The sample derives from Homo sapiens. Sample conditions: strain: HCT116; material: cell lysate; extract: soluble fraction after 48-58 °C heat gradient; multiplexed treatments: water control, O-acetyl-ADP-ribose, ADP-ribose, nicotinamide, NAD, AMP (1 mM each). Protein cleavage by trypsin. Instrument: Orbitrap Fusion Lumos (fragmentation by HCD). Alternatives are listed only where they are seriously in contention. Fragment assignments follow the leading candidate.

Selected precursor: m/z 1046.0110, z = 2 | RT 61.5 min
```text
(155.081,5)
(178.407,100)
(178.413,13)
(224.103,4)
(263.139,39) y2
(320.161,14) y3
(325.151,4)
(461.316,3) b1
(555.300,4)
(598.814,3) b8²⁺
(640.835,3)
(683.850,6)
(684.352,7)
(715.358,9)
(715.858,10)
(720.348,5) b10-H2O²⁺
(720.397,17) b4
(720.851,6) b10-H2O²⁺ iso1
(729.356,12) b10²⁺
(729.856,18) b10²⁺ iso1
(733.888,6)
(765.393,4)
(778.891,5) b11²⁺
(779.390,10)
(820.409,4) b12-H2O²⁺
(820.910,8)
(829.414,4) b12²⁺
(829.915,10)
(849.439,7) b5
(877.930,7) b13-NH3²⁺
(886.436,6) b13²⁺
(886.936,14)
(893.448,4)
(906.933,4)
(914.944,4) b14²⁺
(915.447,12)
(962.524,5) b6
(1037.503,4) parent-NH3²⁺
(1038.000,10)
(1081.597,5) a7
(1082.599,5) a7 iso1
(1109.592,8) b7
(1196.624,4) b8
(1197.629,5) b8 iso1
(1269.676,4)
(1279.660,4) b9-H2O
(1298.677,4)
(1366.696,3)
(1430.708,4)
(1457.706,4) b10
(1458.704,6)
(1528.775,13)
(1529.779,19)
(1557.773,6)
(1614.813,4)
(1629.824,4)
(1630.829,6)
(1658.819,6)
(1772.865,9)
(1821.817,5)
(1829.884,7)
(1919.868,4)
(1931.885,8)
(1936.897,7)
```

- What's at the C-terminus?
  Phenylalanine, symbol F.

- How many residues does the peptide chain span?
  Peptide length = 16 residues.

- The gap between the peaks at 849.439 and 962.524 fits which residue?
  The match is leucine or isoleucine (L/I): gap 113.085, residue mass 113.084.

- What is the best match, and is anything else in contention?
  (tmtpro)-RGSDELFSTC(cam)VTNGPF [99%]

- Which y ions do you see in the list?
  y2 and y3.

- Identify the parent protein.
  Polypyrimidine tract-binding protein 1 (PTBP1, P26599), residues 14 to 29.

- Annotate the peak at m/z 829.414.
  The peak at m/z 829.414 comes from b12²⁺, that is, the first 12 residues (RGSDELFSTCVT), charge 2+.

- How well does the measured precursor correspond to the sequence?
  The theoretical m/z is 1046.0104, which gives an error of +0.5 ppm.